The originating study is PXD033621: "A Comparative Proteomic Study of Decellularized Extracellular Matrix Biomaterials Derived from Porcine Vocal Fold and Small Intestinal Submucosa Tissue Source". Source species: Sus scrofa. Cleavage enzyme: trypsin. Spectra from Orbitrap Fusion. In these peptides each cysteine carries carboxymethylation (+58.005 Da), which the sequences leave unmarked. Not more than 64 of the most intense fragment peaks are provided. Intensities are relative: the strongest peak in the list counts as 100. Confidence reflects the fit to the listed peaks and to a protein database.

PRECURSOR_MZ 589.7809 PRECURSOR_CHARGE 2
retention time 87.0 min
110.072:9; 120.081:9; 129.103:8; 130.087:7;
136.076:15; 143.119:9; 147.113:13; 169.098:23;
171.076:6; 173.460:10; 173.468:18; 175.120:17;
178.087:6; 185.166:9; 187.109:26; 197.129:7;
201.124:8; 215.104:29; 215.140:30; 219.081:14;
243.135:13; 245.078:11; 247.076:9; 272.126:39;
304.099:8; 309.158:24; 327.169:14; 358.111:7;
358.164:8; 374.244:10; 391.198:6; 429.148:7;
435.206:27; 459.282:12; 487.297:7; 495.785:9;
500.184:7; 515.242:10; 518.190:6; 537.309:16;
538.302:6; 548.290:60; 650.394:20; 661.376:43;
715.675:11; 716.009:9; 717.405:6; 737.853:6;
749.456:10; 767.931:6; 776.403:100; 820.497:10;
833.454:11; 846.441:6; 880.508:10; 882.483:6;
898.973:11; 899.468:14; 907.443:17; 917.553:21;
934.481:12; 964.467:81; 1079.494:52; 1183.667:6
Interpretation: VDGMDILCVR
Chance of being right: 0.99
Molecular formula: C48H83N13O17S2
Calculated mass: 1177.5471 Da
Error: +0.1 ppm
Bond coverage: 8 of 9
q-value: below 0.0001
Precursor neutral mass: 1177.547 Da
Order taken from the database: C8-V9
Labelled peaks: 175.120 is y1+; 435.206 is y3+; 548.290 is y4+; 661.376 is y5+; 776.403 is y6+; 907.443 is y7+; 964.467 is y8+; 1079.494 is y9+; 215.104 is b2+; 272.126 is b3+; 518.190 is b5+; 500.184 is b5-H2O+; 187.109 is a2+; 219.081 is int. MD-CO; 247.076 is int. MD; 304.099 is int. DGM